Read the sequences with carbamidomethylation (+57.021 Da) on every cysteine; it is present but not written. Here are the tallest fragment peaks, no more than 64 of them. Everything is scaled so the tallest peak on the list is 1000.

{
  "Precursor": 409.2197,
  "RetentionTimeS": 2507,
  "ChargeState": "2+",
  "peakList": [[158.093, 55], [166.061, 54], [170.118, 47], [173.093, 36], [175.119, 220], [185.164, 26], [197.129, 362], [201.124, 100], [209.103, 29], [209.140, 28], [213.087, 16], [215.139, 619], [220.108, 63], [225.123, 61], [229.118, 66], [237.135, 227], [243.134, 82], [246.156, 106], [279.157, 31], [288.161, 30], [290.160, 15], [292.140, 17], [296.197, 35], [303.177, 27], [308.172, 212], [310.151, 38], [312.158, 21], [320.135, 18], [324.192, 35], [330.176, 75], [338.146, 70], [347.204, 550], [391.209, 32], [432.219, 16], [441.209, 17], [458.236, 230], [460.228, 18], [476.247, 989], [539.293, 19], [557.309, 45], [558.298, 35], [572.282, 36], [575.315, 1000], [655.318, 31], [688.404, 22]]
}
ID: EIVETAR
ID confidence: 90%
Lower-ranked matches: n/a
PTMs: none; Error: -11.3 ppm; Explained intensity: 74%; Cleavages seen: 6 of 6; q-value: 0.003; Order taken from the database: none
Annotated peaks:
575.315 y5
476.247 y4
215.139 a2
347.204 y3
458.236 y4-H2O
175.119 y1
246.156 y2
201.124 int. VE-CO
243.134 b2
330.176 y3-NH3
229.118 int. VE
225.123 b2-H2O
158.093 y1-NH3
557.309 y5-H2O
173.093 int. TA
324.192 b3-H2O
279.157 y5-H2O^2
288.161 y5^2
688.404 y6

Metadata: Experimental condition: organism: Bdellovibrio bacteriovorus; material: cells; extract: whole cell extract; method: Q Exactive, HCD, 120 min gradient. Protein cleavage by trypsin. Peptide fragmentation: HCD.